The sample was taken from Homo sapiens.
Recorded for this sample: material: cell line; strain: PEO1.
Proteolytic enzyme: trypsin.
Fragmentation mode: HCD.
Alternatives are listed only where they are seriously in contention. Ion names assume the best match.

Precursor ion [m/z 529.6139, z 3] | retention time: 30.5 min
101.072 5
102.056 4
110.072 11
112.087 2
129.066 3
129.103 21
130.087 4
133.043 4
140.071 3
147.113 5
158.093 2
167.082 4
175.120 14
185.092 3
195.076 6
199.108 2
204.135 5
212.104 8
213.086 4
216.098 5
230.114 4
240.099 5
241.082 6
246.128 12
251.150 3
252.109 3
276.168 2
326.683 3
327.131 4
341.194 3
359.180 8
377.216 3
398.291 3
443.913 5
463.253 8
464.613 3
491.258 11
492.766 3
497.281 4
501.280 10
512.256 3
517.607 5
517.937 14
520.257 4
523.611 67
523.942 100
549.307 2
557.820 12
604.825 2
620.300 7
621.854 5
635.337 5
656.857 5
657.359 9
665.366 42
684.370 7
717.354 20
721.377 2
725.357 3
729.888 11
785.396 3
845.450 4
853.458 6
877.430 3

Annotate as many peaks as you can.
y1 +R = 175.120; y2 +T = 276.168; y3 +T = 377.216; y4 +N = 491.258; y5 +E = 620.300; y6 +P = 717.354; y6++ = 359.180; y7 +K = 845.450; y8++ +R = 501.280; y9++ +L = 557.820; y10++ +Q = 621.854; y11++ +S = 665.366; y11+++ = 443.913; y12++ +E = 729.888; y1-NH3 = 158.093; y8-NH3++ = 492.766; y9-NH3++ = 549.307; y11-NH3++ = 656.857; y12-NH3++ = 721.377; b2-H2O = 240.099; b2-NH3 = 241.082; b3-H2O = 327.131; b6-NH3 = 725.357; b7-NH3 = 853.458; a1 = 101.072; a2 = 230.114; p-H2O+++ = 523.611; p-NH3+++ = 523.942; int. SQ = 216.098; int. LRK = 398.291; imm. E = 102.056; imm. R-NH3 = 112.087

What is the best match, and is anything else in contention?
QESQLRKPENTTR [0.99]